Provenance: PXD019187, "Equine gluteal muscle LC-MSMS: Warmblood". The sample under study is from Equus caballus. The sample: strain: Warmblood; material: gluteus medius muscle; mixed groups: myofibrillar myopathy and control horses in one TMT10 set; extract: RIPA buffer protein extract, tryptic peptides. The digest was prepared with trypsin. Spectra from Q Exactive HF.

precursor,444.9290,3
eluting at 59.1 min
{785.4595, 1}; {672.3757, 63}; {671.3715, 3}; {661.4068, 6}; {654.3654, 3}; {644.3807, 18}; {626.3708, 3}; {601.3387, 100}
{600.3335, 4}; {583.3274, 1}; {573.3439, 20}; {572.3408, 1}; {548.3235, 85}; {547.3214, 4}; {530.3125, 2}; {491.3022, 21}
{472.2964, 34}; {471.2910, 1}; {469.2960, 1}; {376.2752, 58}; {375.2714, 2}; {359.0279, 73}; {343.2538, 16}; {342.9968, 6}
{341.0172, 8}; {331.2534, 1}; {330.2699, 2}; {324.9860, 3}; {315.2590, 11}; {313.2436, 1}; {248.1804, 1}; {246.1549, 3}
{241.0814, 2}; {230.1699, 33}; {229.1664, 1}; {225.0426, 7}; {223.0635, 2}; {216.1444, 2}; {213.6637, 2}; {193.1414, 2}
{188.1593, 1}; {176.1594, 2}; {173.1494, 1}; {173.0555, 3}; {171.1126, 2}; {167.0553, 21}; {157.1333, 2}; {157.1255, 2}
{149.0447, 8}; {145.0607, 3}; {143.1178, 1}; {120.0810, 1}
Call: (+229.16)-IEEALGDK(+229.16)
How sure: 0.99
Chemical formula: C53[13C]8H103N11[15N]2O19
Calculated monoisotopic mass: 1331.7702 Da
Explained intensity: 74%
Bond coverage: 7 of 7
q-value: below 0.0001
Protein: Beta-enolase (ENO3, F7C959)
Residues the ladder does not order: none
Ions assigned: 143.1178 (internal LG-CO) | 145.0607 (internal GD-CO) | 171.1126 (internal LG) | 173.0555 (internal GD) | 230.1699 (cleaved tag) | 246.1549 (y2²⁺) | 315.2590 (a1) | 343.2538 (b1) | 376.2752 (y1) | 472.2964 (b2) | 491.3022 (y2) | 530.3125 (y3-H2O) | 548.3235 (y3) | 573.3439 (a3) | 583.3274 (b3-H2O) | 601.3387 (b3) | 644.3807 (y4-NH3) | 654.3654 (b4-H2O) | 661.4068 (y4) | 672.3757 (b4) | 785.4595 (b5)